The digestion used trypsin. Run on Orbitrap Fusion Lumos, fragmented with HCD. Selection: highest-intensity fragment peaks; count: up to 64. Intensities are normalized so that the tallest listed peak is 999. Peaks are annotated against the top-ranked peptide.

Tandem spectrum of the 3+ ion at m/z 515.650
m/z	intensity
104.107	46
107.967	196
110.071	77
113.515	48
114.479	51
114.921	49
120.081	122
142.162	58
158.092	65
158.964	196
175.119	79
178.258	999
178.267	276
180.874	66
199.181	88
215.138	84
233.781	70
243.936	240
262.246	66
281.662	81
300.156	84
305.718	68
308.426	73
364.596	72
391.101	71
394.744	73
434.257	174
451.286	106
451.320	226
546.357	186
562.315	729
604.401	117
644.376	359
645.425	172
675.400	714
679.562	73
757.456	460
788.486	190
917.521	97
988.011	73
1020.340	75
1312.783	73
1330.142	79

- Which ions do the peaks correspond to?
  175.119 y1 +R | 644.376 y6 | 757.456 y7 +L | 434.257 b1 +[TMTpro]-E | 562.315 b2 +Q | 675.400 b3 +L | 788.486 b4 +I | 158.092 y1-NH3 | 300.156 internal LEG

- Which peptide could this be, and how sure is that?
  [TMTpro]-EQLILEGLLGR
Posterior probability: 99%
Runners-up: nothing close

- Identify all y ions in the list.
  y1, y6 and y7.

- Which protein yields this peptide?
  Protein deacetylase HDAC6 (Hdac6, Q9Z2V5), residues 116 to 126.

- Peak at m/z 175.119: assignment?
  m/z 175.119 is labelled y1, which refers to the last residue (R), charge 1+.